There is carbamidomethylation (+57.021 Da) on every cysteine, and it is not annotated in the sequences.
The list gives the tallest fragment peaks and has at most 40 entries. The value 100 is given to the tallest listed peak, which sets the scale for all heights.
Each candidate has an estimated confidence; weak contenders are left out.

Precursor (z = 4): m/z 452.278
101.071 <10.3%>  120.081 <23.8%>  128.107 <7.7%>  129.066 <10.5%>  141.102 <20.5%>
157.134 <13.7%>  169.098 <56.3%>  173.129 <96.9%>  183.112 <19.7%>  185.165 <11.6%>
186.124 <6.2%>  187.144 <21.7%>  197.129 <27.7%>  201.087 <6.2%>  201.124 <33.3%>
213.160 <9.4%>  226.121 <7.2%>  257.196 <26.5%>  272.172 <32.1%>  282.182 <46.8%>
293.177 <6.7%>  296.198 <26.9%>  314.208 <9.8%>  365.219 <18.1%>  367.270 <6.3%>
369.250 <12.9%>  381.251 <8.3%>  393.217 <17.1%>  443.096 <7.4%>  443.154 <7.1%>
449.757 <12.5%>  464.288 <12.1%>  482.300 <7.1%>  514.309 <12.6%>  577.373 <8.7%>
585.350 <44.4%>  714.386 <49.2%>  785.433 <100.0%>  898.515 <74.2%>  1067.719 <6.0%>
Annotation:
ion	m/z
y2 +PR	272.172
y4 +NK	514.309
y5 +A	585.350
y5++	293.177
y6 +E	714.386
y7 +A	785.433
y7++	393.217
y8 +L	898.515
y8++	449.757
b2 +VT	201.124
b3 +L	314.208
b5 +PA	482.300
b2-H2O	183.112
b3-H2O	296.198
b5-H2O	464.288
b6-H2O	577.373
a2	173.129
int PA-CO	141.102
int PA	169.098
int VL-CO	185.165
int AE	201.087
int VL	213.160
int LPA	282.182
Match: VTLPALITVLAEANKPR (prob. 99%)
Mods: none
Theoretical neutral mass: 1805.0775 Da
Bonds covered: 9 of 16
From protein: Electron transfer flavoprotein subunit beta (etfB, A0A0B7GYW9)

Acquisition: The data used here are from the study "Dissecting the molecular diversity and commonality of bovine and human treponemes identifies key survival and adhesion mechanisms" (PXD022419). Sample details: material: cell pellet. The proteins underwent trypsin digestion. Instrument: Q Exactive.